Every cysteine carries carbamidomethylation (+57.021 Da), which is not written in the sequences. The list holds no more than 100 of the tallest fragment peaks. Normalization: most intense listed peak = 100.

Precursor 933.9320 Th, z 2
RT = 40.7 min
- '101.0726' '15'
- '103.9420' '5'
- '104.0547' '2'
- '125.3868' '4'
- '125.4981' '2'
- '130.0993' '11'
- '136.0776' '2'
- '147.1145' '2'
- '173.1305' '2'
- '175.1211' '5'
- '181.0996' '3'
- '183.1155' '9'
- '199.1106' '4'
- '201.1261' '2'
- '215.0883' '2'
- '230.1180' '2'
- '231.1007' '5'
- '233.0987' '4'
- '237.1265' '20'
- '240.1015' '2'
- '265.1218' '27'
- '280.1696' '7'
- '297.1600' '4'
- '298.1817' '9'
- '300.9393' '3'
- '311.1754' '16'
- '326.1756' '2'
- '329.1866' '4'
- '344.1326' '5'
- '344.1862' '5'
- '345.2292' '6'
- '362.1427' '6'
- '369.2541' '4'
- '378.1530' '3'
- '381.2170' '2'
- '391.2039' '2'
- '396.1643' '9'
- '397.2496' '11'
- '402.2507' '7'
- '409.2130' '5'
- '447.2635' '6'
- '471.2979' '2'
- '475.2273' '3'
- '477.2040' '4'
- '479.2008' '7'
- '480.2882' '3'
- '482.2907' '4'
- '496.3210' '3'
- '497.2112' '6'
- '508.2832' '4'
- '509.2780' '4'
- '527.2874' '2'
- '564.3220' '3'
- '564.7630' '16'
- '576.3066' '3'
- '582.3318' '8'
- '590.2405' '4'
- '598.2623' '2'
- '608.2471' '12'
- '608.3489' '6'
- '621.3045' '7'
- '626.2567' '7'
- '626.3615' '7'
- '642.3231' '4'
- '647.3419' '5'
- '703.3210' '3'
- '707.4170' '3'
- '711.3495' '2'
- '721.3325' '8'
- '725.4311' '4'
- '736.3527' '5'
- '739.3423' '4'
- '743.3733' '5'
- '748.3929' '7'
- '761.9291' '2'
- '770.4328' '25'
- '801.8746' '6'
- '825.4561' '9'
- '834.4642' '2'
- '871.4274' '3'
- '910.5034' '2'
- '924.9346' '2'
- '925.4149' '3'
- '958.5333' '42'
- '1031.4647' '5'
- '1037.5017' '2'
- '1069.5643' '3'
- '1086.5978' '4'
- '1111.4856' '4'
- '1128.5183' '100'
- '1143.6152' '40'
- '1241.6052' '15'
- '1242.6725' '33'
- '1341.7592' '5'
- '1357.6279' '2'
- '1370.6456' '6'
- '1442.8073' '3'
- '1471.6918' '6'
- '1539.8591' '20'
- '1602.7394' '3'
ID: TYMTELPCQTCHGLR
Probability correct: 99%
Could also be: -
Modified residues: only the fixed ones; Calculated monoisotopic mass: 1865.8223 Da; Precursor error: +14.6 ppm; Intensity explained: 48%; Bond coverage: 12 of 14; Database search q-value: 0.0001; Protein match: UvrABC system protein A (uvrA, A0AAW9JU16); Residues: 399-413; Stretches of unproven order: T1-Y2, G13-L14
Fragment assignments: 175.1211 is y1; 345.2292 is y3; 482.2907 is y4; 642.3231 is y5; 743.3733 is y6; 871.4274 is y7; 1031.4647 is y8; 1128.5183 is y9; 564.7630 is y9 2+; 1241.6052 is y10; 621.3045 is y10 2+; 1370.6456 is y11; 1471.6918 is y12; 736.3527 is y12 2+; 1602.7394 is y13; 801.8746 is y13 2+; 265.1218 is b2; 396.1643 is b3; 497.2112 is b4; 626.2567 is b5; 739.3423 is b6; 1111.4856 is y9-NH3; 378.1530 is b3-H2O; 479.2008 is b4-H2O; 608.2471 is b5-H2O; 721.3325 is b6-H2O; 237.1265 is a2; 598.2623 is a5; 711.3495 is a6; 925.4149 is prec-NH3 2+; 215.0883 is internal MT-H2O; 230.1180 is internal QT; 231.1007 is internal TE; 233.0987 is internal MT; 326.1756 is internal TEL-H2O; 344.1326 is internal MTE-H2O; 344.1862 is internal TEL; 362.1427 is internal MTE; 475.2273 is internal MTEL; 101.0726 is Imm-Q; 104.0547 is Imm-M; 136.0776 is Imm-Y

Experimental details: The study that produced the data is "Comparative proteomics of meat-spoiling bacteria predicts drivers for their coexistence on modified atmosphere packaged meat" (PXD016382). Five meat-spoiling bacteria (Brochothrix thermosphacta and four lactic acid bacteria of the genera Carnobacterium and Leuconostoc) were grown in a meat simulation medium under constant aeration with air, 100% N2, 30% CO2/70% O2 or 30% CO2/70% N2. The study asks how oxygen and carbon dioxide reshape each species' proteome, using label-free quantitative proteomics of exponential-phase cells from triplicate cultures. Conditions of this sample: material: bacterial cells; medium: meat simulation medium; time: exponential growth phase. The proteins underwent trypsin digestion. Acquisition details: instrument Q Exactive HF-X, fragmentation HCD.